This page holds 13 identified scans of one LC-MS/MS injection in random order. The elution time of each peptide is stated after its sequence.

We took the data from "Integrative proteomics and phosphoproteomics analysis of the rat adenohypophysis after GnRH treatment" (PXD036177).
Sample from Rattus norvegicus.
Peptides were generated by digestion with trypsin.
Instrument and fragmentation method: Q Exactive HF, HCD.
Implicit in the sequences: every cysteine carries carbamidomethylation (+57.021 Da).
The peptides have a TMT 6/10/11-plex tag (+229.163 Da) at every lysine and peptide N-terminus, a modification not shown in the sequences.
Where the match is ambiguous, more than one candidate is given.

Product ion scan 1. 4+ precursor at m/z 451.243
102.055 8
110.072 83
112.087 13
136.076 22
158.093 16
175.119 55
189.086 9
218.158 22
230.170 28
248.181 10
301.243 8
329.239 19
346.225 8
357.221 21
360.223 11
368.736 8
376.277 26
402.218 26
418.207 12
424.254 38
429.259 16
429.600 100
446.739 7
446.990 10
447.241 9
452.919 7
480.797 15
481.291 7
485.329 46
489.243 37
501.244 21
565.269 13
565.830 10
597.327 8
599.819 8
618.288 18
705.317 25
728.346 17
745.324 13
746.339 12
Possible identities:
* VVGPHQLHSEANER (confidence 0.99)
What each peak is:
102.055	imm E
110.072	imm H
112.087	imm R-NH3
158.093	y1-NH3
175.119	y1
230.170	intact tag
301.243	a1
329.239	b1
360.223	b5++
418.207	y3
424.254	b6++
446.739	precursor-H2O++++
446.990	precursor-NH3++++
447.241	precursor-NH3++++ isotope
480.797	b7++
485.329	b3
489.243	y4
618.288	y5
705.317	y6
Retention time: 14.2 min

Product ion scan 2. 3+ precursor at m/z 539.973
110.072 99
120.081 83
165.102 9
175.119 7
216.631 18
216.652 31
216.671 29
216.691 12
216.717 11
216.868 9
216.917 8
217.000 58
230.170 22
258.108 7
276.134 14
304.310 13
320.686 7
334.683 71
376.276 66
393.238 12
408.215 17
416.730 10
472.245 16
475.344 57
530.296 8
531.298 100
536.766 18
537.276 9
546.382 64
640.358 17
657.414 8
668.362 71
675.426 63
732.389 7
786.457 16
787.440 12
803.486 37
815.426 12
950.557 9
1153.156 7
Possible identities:
* TAEHFQEAVK (confidence 0.99)
What each peak is:
110.072	imm H
120.081	imm F
230.170	intact tag
258.108	int QE
276.134	int FQ
334.683	b4++
376.276	y1
393.238	y5-H2O++
408.215	b5++
472.245	b6++
475.344	y2
531.298	b3
536.766	b7++
546.382	y3
640.358	a4
657.414	y4-H2O
668.362	b4
675.426	y4
786.457	y5-NH3
803.486	y5
815.426	b5
950.557	y6
Retention time: 22.7 min

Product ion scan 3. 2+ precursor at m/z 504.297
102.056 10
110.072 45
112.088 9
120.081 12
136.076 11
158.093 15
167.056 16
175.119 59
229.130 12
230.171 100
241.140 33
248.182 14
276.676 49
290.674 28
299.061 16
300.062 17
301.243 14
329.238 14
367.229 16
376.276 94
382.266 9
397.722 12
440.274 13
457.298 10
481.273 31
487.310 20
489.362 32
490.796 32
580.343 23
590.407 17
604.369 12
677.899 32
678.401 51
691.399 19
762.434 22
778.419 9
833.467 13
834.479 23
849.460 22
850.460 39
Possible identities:
* VGAFSAAR (confidence 0.99)
What each peak is:
112.088	imm R-NH3
120.081	imm F
158.093	y1-NH3
175.119	y1
229.130	y2-NH3
230.171	intact tag
301.243	a1
329.238	b1
457.298	b3
604.369	b4
691.399	b5
762.434	b6
833.467	b7
Retention time: 25.2 min

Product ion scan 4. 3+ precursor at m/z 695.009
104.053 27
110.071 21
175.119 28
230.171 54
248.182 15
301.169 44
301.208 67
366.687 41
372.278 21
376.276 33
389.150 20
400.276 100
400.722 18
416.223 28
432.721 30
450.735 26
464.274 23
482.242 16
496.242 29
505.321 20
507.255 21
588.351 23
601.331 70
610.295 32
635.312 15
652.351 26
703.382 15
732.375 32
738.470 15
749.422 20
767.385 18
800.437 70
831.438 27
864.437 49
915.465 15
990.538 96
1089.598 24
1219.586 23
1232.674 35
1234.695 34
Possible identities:
* AYHMVCLDPDM[Oxidation]EK (confidence 0.99)
What each peak is:
104.053	imm M
110.071	imm H
230.171	intact tag
301.169	b3++
301.208	b1
366.687	b4++
376.276	y1
389.150	int CLD
400.722	y5-CH4SO++
416.223	b5++
432.721	y5++
464.274	b2
496.242	b6++
505.321	y2
601.331	b3
610.295	b8++
652.351	y3
703.382	y4-CH4SO
732.375	b4
767.385	y4
800.437	y5-CH4SO
831.438	b5
864.437	y5
915.465	y6-CH4SO
1219.586	b8
Retention time: 34.8 min

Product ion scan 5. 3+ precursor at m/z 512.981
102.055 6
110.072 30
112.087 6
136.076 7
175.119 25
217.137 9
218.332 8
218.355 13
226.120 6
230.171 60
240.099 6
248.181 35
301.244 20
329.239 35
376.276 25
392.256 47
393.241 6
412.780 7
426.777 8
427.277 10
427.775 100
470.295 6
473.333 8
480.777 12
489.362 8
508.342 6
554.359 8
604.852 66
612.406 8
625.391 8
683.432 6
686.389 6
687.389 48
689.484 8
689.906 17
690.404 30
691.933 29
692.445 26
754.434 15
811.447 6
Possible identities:
* VPQAEGPPKR (confidence 0.99)
What each peak is:
102.055	imm E
112.087	imm R-NH3
175.119	y1
230.171	intact tag
301.244	a1
329.239	b1
392.256	y5++
554.359	b3
604.852	y9++
612.406	y3-NH3
625.391	b4
754.434	b5
811.447	b6
Retention time: 19.2 min

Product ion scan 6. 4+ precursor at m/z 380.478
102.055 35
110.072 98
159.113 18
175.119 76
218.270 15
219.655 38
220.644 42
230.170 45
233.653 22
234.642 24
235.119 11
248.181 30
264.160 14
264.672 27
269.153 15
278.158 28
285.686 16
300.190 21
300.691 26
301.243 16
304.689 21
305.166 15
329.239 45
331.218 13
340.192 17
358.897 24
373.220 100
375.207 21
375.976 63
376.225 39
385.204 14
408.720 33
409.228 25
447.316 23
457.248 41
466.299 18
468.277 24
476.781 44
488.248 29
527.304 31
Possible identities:
* VHTGEKPHR (confidence 0.99)
What each peak is:
102.055	imm E
110.072	imm H
175.119	y1
230.170	intact tag
233.653	b2++
301.243	a1
329.239	b1
375.976	precursor-H2O++++
376.225	precursor-NH3++++
409.228	y3
466.299	b2
476.781	y6++
527.304	y7++
Retention time: 8.3 min

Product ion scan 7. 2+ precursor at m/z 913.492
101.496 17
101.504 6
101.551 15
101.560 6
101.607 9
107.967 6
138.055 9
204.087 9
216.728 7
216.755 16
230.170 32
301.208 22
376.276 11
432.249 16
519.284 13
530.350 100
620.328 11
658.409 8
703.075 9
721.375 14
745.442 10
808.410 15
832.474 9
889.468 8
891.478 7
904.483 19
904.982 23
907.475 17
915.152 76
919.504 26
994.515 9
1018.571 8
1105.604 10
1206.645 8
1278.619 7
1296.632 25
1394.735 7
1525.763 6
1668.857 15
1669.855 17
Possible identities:
* AMSTTSVSSSQPGK (confidence 0.99)
What each peak is:
230.170	intact tag
301.208	b1
376.276	y1
432.249	b2
519.284	b3
530.350	y3
620.328	b4
658.409	y4
721.375	b5
745.442	y5
808.410	b6
832.474	y6
889.468	b7-H2O
904.483	precursor-H2O++
904.982	precursor-NH3++
907.475	b7
919.504	y7
994.515	b8
1018.571	y8
1105.604	y9
1206.645	y10
1278.619	b11-H2O
1296.632	b11
1394.735	y12
1525.763	y13
Retention time: 22.6 min

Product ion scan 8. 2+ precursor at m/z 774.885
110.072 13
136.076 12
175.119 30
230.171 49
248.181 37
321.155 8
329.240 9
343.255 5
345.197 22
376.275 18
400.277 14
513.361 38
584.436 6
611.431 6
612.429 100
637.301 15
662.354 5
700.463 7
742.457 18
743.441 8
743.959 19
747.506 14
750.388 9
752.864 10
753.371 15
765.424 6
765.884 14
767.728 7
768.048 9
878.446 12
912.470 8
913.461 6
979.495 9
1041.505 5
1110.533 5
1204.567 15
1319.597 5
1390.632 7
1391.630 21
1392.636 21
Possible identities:
* DYELQTMTYR (confidence 0.99)
What each peak is:
136.076	imm Y
175.119	y1
230.171	intact tag
321.155	y2-NH3
345.197	b1
637.301	b3
750.388	b4
765.884	precursor-H2O++
878.446	b5
912.470	y7
979.495	b6
1041.505	y8
1110.533	b7
1204.567	y9
Retention time: 34.7 min

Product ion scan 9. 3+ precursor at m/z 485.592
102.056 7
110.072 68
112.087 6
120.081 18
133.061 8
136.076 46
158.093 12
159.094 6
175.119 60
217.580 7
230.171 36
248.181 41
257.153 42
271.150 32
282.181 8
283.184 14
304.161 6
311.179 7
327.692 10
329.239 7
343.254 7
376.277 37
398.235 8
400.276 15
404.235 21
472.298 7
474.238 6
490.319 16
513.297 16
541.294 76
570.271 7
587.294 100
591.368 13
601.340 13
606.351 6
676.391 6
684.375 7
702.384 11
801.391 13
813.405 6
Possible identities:
* SSHIVDPWER (confidence 0.99)
What each peak is:
102.056	imm E
110.072	imm H
112.087	imm R-NH3
158.093	y1-NH3
159.094	imm W
175.119	y1
230.171	intact tag
271.150	b3++
304.161	y2
327.692	b4++
404.235	b2
513.297	a3
541.294	b3
570.271	y4-NH3
587.294	y4
801.391	y6
Retention time: 28.0 min

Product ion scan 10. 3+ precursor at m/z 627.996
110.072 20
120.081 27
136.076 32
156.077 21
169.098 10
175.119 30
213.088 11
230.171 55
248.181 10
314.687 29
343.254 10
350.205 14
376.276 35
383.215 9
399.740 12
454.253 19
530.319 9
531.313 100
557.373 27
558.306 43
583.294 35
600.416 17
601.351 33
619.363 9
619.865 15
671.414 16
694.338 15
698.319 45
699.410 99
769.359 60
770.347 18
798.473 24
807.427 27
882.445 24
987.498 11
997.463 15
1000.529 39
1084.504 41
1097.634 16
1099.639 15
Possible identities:
* GPFPAVSDLADEAAHR (confidence 0.99)
What each peak is:
110.072	imm H
120.081	imm F
169.098	int PA
175.119	y1
230.171	intact tag
383.215	y3
454.253	y4
531.313	b3
583.294	y5
698.319	y6
699.410	b5
769.359	y7
798.473	b6
882.445	y8
997.463	y9
1000.529	b8
1084.504	y10
Retention time: 43.7 min

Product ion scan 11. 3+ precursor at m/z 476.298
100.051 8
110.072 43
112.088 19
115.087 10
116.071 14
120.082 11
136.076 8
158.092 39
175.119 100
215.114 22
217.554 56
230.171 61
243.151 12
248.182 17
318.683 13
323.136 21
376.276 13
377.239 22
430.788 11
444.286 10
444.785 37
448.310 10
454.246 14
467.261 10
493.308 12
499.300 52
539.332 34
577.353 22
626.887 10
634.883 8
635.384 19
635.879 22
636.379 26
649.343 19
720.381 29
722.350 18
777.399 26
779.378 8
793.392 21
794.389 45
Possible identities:
* KTAEPPAVR (confidence 0.95)
What each peak is:
112.088	imm R-NH3
158.092	y1-NH3
175.119	y1
230.171	intact tag
444.785	b4++
493.308	b5++
539.332	y5
577.353	b7++
626.887	b8++
Retention time: 17.1 min

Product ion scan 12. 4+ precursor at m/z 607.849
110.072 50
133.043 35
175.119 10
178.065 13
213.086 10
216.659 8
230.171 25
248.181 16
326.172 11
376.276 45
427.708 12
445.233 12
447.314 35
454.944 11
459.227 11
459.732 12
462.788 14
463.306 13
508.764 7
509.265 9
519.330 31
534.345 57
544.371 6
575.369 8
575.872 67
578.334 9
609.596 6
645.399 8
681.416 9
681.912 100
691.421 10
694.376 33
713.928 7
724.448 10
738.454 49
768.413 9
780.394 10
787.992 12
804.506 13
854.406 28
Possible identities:
* KAHEILPDLVCCSAK (confidence 0.99)
What each peak is:
110.072	imm H
133.043	imm C(cam)
213.086	int PD
230.171	intact tag
326.172	int LPD
376.276	y1
427.708	y5++
447.314	y2
454.944	b8+++
462.788	b4++
519.330	b5++
534.345	y3
575.872	b6++
681.912	b8++
694.376	y4
738.454	b9++
787.992	b10++
854.406	y5
Retention time: 37.0 min

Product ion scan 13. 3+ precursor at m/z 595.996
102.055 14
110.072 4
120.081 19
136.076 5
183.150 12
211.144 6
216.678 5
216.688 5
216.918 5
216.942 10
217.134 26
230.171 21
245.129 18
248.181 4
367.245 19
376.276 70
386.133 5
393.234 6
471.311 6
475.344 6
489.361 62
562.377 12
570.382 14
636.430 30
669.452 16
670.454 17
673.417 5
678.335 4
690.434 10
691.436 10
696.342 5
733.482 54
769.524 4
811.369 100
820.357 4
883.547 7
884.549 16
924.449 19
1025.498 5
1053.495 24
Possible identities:
* YSDTDIEPFLK (confidence 0.99)
What each peak is:
102.055	imm E
120.081	imm F
136.076	imm Y
217.134	int PF-CO
230.171	intact tag
245.129	int PF
367.245	y4++
376.276	y1
393.234	b1
489.361	y2
636.430	y3
678.335	b4-H2O
696.342	b4
733.482	y4
811.369	b5
924.449	b6
1025.498	a7
1053.495	b7
Retention time: 46.9 min